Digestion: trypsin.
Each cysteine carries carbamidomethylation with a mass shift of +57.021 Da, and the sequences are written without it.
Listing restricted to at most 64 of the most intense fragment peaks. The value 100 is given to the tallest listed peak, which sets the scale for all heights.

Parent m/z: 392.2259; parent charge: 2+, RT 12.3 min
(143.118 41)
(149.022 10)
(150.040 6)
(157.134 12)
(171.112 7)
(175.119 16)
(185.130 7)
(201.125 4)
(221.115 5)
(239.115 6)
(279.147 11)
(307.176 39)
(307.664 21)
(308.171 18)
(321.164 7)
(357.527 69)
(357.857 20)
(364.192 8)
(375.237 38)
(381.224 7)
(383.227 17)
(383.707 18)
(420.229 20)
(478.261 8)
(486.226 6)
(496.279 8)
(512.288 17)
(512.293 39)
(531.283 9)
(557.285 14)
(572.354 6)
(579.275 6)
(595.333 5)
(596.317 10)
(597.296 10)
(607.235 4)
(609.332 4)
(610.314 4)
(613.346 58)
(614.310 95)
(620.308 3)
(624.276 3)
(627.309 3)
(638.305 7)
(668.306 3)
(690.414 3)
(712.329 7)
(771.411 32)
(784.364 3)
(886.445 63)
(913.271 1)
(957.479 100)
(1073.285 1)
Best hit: GLTHSIR 0.85
Chemical formula: C33H58N12O10 | Monoisotopic mass: 782.4399 Da | Precursor mass error: -3.4 ppm | Matched intensity: 31% | Bonds covered: 4 of 6
Annotated peaks: [(175.119, "y1"), (375.237, "y3"), (512.293, "y4"), (613.346, "y5"), (307.176, "y5 2+"), (171.112, "b2"), (609.332, "b6"), (595.333, "y5-H2O"), (596.317, "y5-NH3"), (143.118, "a2"), (383.227, "parent-H2O 2+"), (383.707, "parent-NH3 2+")]